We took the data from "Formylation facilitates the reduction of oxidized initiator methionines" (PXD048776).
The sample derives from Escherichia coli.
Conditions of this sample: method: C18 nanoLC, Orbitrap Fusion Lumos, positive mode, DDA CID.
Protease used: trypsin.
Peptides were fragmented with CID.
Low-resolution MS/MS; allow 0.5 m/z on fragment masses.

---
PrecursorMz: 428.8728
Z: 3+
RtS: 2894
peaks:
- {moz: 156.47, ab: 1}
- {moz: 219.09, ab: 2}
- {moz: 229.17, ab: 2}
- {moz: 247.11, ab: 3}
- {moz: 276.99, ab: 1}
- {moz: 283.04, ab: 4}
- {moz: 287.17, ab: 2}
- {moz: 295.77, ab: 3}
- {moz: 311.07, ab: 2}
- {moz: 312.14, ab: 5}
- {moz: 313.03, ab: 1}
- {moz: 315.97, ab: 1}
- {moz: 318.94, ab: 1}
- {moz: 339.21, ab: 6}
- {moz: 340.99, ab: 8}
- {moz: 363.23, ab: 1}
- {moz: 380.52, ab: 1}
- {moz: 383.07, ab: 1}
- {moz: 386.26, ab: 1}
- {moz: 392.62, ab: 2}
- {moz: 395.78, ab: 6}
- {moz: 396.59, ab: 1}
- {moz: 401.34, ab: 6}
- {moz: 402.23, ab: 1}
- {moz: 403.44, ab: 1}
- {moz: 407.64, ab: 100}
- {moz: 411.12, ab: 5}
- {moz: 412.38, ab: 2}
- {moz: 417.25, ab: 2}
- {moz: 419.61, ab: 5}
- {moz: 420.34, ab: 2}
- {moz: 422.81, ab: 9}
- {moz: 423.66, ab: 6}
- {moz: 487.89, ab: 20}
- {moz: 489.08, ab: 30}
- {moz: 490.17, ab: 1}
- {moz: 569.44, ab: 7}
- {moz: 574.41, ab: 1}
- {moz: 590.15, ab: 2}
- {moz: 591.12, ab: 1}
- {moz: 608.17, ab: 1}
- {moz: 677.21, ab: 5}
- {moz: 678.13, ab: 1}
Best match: M[Oxidation]YLALSYDHR (0.99)
Modifications: oxidation on M1
Monoisotopic mass: 1283.5969 Da
Explained intensity: 18%
Source protein: Dihydrolipoyllysine-residue succinyltransferase component of 2-oxoglutarate dehydrogenase complex (sucB, P0AFG7)
Position in protein: 368-377
Annotation:
a2	283.04
y2	312.14
y6^2	395.78
y8^2	487.89
y9^2	569.44
y5	677.21
y5 13C	678.13